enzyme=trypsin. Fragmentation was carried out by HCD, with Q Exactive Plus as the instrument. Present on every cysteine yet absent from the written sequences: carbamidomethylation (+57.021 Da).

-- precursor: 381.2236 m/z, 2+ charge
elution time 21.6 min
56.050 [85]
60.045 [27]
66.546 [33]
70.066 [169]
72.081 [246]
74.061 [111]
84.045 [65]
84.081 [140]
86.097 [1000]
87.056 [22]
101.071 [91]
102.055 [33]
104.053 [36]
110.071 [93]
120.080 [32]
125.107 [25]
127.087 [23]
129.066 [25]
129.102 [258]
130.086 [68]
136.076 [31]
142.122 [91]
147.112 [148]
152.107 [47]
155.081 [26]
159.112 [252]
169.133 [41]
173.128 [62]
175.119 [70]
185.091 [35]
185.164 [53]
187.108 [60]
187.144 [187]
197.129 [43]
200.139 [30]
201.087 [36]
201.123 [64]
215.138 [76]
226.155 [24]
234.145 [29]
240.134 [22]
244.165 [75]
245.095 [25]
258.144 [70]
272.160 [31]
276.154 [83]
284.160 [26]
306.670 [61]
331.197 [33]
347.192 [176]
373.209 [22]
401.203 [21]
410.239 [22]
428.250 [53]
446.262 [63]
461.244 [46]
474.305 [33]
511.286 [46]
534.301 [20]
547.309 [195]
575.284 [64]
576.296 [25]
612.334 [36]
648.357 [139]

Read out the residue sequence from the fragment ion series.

The precursor ion (m/z 381.2236, charge 2+) has a neutral mass of 760.433 Da.

The y-ion series, read from the C-terminus, with a start of 19.018 (water plus a proton):
y1 147.112: +128.094 = K
y2 276.154: +129.042 = E
y3 347.192: +71.038 = A
y4 446.262: +99.070 = V
y5 547.309: +101.047 = T
y6 648.357: +101.048 = T
What remains between the final y ion and the whole peptide (MH+)? 113.08 = L/I

The peptide comes out as LTTVAEK, calculated mass 760.433 Da. Note that the steps do not separate L from I.

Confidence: confident
Annotation: 72.08 -> V immonium | 74.06 -> T immonium | 84.05 -> E-H2O immonium | 84.08 -> K-NH3 immonium | 86.10 -> L/I immonium | 102.06 -> E immonium | 129.10 -> y1-H2O | 130.09 -> y1-NH3 | 147.11 -> y1 | 173.13 -> internal TV-CO | 187.14 -> a2 | 197.13 -> b2-H2O | 201.09 -> internal AE | 201.12 -> internal TV | 215.14 -> b2 | 258.14 -> y2-H2O | 272.16 -> internal TVA | 276.15 -> y2 | 347.19 -> y3 | 373.21 -> internal TTVA | 401.20 -> internal TVAE | 428.25 -> y4-H2O | 446.26 -> y4 | 547.31 -> y5 | 648.36 -> y6